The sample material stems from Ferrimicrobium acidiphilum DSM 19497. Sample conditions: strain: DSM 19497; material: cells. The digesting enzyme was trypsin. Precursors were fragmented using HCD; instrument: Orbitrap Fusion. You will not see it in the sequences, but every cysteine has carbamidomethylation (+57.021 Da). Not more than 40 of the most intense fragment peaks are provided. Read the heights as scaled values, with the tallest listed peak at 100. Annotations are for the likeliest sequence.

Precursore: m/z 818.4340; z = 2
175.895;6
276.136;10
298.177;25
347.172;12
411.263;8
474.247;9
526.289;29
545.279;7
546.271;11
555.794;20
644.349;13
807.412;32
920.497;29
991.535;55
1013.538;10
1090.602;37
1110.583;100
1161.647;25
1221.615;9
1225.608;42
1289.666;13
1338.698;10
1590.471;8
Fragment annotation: 474.247 = y4, 545.279 = y5 +A, 644.349 = y6 +V, 807.412 = y7 +Y, 920.497 = y8 +L, 991.535 = y9 +A, 1090.602 = y10 +V, 1161.647 = y11 +A, 276.136 = b3 +GAF, 347.172 = b4 +A, 546.271 = b6 +QA
Hits:
1. GAFAQAVALYVANGQR | 0.99
Modifications: none
Theoretical neutral mass: 1634.8529 Da
Precursor mass error: +0.3 ppm
Intensity explained: 46%
Bonds covered: 10 of 15
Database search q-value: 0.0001
From protein: Carnitine operon protein CaiE (caiE, A0A0D8FUE9)
Residues: 159-174
Neutral mass: 1634.853 Da
Stretches of unproven order: G1-F3, N13-R16
Apparently also in the isolation window: SPLIDPPEELIADAR, 2+, precursor 818.43. Ions: 298.177 = b3, 411.263 = b4, 526.289 = b5, 1110.583 = y10, 1225.608 = y11, 1338.698 = y12